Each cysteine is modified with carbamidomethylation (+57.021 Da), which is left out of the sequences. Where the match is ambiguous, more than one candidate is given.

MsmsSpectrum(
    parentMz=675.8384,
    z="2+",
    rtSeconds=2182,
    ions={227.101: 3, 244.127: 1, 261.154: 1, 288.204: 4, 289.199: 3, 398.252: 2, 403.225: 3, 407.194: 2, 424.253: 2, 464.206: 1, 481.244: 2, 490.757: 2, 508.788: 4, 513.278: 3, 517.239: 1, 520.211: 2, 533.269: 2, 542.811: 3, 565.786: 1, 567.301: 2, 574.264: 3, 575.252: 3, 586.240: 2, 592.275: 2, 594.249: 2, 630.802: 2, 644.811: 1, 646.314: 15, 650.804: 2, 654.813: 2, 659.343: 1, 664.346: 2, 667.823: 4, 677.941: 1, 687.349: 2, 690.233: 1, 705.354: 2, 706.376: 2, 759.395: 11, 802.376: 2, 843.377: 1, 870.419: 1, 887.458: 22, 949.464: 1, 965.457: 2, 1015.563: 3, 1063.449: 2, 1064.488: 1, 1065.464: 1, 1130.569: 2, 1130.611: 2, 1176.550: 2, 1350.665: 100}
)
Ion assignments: y2 at 288.204 | y3 at 403.225 | y5 at 646.314 | y6 at 759.395 | y7 at 887.458 | y8 at 1015.563 | y9 at 1130.569 | y9(2+) at 565.786 | b4 at 464.206 | b5 at 592.275 | b6 at 705.354 | b9 at 1063.449 | b10 at 1176.550 | y7-17 at 870.419 | b5-18 at 574.264 | b5-17 at 575.252 | b6-18 at 687.349 | b7-17 at 802.376 | precursor at 1350.665 | YDK internal at 407.194
Sequence: GYDKQLNEDLR (99%)
PTMs: none
Chemical formula: C57H91N17O21
Calculated mass: 1349.6575 Da
Protein match: Porin (SAMN05444388_101124, A0A1M5FVJ1)
Neutral mass: 1349.662 Da
Residues the ladder does not order: G1-Y2, N7-E8

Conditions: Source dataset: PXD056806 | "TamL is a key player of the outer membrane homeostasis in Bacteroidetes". Species sampled: Flavobacterium johnsoniae. Conditions of this sample: medium: CYE medium. The digesting enzyme was trypsin. What were the spectra measured on? timsTOF Pro.